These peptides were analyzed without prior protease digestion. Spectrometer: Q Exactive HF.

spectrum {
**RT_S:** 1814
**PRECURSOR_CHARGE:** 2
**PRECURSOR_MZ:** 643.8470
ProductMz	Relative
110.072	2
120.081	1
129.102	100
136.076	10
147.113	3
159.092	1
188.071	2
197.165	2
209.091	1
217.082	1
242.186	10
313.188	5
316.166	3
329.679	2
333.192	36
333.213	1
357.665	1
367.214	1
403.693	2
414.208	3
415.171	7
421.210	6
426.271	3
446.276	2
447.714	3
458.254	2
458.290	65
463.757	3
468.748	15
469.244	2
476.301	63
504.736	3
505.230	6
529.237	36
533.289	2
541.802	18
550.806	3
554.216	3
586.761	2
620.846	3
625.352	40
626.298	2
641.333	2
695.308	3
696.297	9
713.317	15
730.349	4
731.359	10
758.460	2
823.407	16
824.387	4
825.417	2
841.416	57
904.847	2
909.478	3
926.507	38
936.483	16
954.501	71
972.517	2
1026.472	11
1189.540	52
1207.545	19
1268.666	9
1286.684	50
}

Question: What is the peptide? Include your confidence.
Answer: QERDPSKIKW
Certainty: 99%

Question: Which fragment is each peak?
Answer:
333.192 y2 +KW
446.276 y3 +I
758.460 y6 +PSK
414.208 b3 +QER
529.237 b4 +D
713.317 b6 +PS
841.416 b7 +K
421.210 b7²⁺
954.501 b8 +I
541.802 b9²⁺ +K
316.166 y2-NH3
695.308 b6-H2O
696.297 b6-NH3
823.407 b7-H2O
824.387 b7-NH3
936.483 b8-H2O
468.748 b8-H2O²⁺
469.244 b8-NH3²⁺
533.289 b9-NH3²⁺
926.507 a8
1286.684 parent
313.188 int. PSK
426.271 int. PSKI
159.092 imm W

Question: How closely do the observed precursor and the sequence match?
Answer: The computed m/z is 643.8462; the error is therefore +1.2 ppm.

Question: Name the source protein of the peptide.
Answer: Glyceraldehyde-3-phosphate dehydrogenase (GAPDH, P04406), residues 78 to 87.

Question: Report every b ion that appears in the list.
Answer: b3, b4, b6, b7, b8 and b9.

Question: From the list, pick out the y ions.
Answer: y2, y3 and y6.